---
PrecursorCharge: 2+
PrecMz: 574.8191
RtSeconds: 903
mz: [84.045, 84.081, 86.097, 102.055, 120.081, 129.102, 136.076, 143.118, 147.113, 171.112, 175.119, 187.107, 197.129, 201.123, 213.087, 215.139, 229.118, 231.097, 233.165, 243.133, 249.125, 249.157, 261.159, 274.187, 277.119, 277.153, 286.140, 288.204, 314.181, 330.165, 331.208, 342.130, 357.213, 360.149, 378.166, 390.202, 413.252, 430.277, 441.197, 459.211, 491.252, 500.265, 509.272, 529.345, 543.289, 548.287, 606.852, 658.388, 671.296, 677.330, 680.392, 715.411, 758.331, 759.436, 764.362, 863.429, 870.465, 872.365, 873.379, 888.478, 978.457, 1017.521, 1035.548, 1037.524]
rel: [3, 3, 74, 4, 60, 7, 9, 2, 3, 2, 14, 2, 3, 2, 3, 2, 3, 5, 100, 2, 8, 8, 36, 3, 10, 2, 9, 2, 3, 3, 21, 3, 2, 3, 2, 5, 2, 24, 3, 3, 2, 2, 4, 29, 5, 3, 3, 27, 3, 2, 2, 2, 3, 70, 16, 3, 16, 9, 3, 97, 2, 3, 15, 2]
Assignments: 175.119 y1; 274.187 y2; 331.208 y3; 430.277 y4; 529.345 y5; 658.388 y6; 759.436 y7; 888.478 y8; 1035.548 y9; 261.159 b2; 390.202 b3; 491.252 b4; 314.181 y3-NH3; 413.252 y4-NH3; 870.465 y8-H2O; 509.272 y9-H2O(2+); 233.165 a2; 201.123 int EV-CO; 213.087 int ET-H2O; 229.118 int EV; 231.097 int ET; 249.125 int FE-CO; 277.119 int FE; 330.165 int TEV; 378.166 int FET; 459.211 int ETEV; 84.045 Imm-E-H2O; 86.097 Imm-L/I; 102.055 Imm-E; 120.081 Imm-F
Ranking:
1) LFETEVVGVR (99%)
Mods: none; Formula: C52H85N13O16; Matched intensity: 83%; Cleavages seen: 9 of 9

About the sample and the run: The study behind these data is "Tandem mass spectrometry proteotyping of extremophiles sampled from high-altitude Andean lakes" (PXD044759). Recorded for this sample: organism: unclassified Chromatiaceae bacterium; strain: isolate SS13; material: cells. The digestion used trypsin. MS/MS acquired on Q Exactive HF.